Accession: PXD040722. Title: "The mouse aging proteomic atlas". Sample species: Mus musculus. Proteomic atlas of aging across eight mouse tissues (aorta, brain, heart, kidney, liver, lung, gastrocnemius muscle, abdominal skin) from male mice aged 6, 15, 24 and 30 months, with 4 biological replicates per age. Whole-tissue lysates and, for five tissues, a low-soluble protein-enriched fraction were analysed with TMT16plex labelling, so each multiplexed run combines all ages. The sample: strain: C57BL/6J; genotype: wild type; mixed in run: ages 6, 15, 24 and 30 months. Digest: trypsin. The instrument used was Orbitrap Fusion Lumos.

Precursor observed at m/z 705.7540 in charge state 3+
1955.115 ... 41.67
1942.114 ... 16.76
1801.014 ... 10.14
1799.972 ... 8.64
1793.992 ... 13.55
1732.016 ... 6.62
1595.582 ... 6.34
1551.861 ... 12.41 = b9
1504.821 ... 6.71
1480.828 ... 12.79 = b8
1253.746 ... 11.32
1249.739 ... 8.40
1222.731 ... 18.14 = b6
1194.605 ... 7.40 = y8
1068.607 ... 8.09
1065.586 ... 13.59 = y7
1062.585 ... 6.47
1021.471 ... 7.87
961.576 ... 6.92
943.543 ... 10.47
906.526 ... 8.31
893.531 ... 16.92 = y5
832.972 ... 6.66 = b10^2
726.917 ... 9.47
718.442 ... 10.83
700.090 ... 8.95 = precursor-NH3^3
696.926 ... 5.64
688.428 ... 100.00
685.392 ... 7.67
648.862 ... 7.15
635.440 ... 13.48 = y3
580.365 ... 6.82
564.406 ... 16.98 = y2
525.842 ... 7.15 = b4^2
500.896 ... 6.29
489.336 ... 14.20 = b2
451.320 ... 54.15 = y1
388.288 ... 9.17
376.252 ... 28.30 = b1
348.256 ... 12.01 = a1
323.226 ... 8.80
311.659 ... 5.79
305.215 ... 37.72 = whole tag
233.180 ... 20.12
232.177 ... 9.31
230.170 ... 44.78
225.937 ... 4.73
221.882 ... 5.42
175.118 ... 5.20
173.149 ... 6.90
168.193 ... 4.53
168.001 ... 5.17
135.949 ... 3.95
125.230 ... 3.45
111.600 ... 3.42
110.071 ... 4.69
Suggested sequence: [+304.2071]-AIK[+304.2071]EGDEEALK[+304.2071] - 99%
Molecular formula: C75[13C]21H162N16[15N]6O29
Theoretical neutral mass: 2114.2405 Da
Error: -0.1 ppm
Bonds covered: 8 of 10
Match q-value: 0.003
Protein match: Ankyrin repeat and SOCS box protein 2 (Asb2, Q8K0L0)
Location: 112-122
Taxon: Mus musculus
Precursor neutral mass: 2114.240 Da